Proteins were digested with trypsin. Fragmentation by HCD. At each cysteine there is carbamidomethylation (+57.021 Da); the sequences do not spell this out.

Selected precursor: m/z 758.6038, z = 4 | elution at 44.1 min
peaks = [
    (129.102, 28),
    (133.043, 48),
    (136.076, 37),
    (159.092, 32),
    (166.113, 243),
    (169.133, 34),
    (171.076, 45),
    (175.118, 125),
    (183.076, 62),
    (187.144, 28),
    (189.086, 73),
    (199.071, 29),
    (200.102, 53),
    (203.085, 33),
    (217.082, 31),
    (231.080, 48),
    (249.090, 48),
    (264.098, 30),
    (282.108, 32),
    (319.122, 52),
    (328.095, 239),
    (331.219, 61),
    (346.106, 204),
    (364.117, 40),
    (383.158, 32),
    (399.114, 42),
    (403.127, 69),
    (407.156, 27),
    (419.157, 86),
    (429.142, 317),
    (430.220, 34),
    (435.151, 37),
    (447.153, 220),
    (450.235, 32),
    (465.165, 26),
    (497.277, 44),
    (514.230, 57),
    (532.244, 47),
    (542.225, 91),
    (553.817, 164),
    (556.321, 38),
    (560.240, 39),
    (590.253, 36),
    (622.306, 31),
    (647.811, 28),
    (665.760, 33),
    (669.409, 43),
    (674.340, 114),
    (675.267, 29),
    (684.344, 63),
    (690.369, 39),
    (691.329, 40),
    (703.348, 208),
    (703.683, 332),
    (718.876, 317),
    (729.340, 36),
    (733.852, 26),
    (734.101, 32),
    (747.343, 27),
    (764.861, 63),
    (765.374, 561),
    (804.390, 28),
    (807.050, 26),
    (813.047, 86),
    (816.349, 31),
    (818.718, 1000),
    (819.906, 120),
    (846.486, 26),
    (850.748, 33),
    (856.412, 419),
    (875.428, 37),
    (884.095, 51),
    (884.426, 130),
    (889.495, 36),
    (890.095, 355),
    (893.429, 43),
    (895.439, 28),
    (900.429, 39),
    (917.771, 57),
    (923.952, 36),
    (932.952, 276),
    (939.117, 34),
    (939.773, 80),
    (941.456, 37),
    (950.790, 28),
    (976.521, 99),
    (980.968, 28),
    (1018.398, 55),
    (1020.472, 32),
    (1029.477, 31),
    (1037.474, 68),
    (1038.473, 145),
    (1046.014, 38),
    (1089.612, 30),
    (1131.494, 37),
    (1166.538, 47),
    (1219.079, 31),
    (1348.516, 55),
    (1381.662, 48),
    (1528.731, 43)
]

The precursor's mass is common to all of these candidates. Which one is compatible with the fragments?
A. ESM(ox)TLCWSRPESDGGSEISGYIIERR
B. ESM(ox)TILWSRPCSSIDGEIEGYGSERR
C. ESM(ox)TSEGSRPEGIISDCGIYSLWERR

Option: A; peptide: ESM(ox)TLCWSRPESDGGSEISGYIIERR.

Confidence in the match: high
Peaks accounted for: 133.043 is imm. C(cam); 136.076 is imm. Y; 159.092 is imm. W; 166.113 is y2(2+); 175.118 is y1; 189.086 is a2; 199.071 is b2-18; 217.082 is b2; 231.080 is internal-M(ox)T-18; 249.090 is internal-M(ox)T; 331.219 is y2; 346.106 is b3-18; 364.117 is b3; 430.220 is internal-WSR; 447.153 is b4-18; 465.165 is b4; 497.277 is y8(2+); 553.817 is y9(2+); 556.321 is y4-17; 560.240 is b5-18; 590.253 is internal-CWSR; 622.306 is y17(3+); 669.409 is y5-17; 674.340 is y18(3+); 690.369 is y12(2+); 703.348 is y19(3+); 703.683 is y19(3+) isotope; 718.876 is y13(2+); 765.374 is y20(3+); 818.718 is y21(3+); 819.906 is y15(2+); 856.412 is y22(3+); 875.428 is y16-18(2+); 884.426 is y16(2+); 889.495 is y7-17; 890.095 is y23(3+); 923.952 is y17-18(2+); 932.952 is y17(2+); 976.521 is y8-17; 1046.014 is y19-17(2+); 1089.612 is y9-17